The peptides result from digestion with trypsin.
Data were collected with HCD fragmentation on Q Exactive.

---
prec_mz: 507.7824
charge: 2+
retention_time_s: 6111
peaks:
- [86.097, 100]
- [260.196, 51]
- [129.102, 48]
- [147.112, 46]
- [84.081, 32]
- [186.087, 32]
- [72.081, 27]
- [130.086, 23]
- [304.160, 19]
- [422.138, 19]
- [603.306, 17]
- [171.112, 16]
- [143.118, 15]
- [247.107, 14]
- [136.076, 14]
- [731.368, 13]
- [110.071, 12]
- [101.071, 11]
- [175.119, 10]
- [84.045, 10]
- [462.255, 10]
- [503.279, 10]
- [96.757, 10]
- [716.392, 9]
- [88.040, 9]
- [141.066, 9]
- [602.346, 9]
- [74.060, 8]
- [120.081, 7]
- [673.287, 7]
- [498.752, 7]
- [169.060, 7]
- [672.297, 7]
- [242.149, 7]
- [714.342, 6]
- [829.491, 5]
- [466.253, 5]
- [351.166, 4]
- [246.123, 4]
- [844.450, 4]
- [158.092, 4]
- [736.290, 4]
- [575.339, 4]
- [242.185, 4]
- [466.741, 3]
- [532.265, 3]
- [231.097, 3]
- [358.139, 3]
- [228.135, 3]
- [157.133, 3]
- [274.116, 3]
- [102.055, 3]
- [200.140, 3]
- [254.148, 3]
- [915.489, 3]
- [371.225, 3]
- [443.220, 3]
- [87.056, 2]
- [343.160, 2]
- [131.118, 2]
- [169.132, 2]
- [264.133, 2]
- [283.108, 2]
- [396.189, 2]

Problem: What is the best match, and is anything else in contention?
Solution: VAIQAIDER
Conf.: 0.99
Competing matches: none close

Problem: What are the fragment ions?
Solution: y1 (175.119); y2 (304.160); y4 (532.265); y5 (603.306); y6 (731.368); y7 (844.450); y8 (915.489); b2 (171.112); y1-17 (158.092); y6-17 (714.342); a2 (143.118); imm V (72.081); imm E-18 (84.045); imm L/I (86.097); imm D (88.040); imm Q (101.071); imm E (102.055)

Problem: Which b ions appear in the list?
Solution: b2.

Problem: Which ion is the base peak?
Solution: m/z 86.097 corresponds to imm L/I, i.e. the immonium ion of leucine or isoleucine.

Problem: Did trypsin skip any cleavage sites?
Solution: Zero missed sites.